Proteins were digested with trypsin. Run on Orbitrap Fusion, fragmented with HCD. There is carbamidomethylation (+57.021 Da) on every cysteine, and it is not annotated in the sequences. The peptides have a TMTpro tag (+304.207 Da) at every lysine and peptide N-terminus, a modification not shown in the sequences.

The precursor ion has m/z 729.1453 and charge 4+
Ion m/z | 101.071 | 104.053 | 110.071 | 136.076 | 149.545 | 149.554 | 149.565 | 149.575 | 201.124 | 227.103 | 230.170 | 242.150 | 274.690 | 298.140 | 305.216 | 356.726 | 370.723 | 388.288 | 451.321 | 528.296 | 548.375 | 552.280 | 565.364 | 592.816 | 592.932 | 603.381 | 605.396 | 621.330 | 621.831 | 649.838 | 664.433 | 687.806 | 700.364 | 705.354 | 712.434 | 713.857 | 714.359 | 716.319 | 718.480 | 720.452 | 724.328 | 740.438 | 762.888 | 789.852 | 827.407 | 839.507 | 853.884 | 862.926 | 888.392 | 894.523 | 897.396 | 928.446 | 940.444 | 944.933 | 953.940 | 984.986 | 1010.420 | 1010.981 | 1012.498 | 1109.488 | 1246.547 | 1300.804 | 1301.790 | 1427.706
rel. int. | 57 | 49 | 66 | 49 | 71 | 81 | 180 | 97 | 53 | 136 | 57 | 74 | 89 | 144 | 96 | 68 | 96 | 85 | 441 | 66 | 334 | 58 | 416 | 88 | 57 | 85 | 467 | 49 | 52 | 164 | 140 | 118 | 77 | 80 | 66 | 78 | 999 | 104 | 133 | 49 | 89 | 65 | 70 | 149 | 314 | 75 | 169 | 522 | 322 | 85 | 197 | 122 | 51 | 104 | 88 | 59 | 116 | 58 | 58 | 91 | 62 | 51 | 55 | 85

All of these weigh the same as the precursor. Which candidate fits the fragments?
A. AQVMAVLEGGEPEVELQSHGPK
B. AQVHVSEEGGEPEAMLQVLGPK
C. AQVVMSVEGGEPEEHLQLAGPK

The answer is B. The matched b and y ions number 5 for A, 20 for B and 5 for C.

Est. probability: 0.99
Matched peaks:
y1 451.32
y2 548.38
y2^2 274.69
y3 605.40
y4 718.48
b3 603.38
b4 740.44
b4^2 370.72
b5 839.51
b7^2 528.30
b8^2 592.82
b9^2 621.33
b10^2 649.84
b11 1427.71
b11^2 714.36
b12^2 762.89
b13^2 827.41
b14^2 862.93
b15^2 928.45
b16^2 984.99
b11-18^2 705.35
EP internal 227.10
LQ internal 242.15
PEA internal 298.14
Imm-Q 101.07
Imm-M 104.05
Imm-H 110.07
cleaved tag 305.22
b9^2 isotope 621.83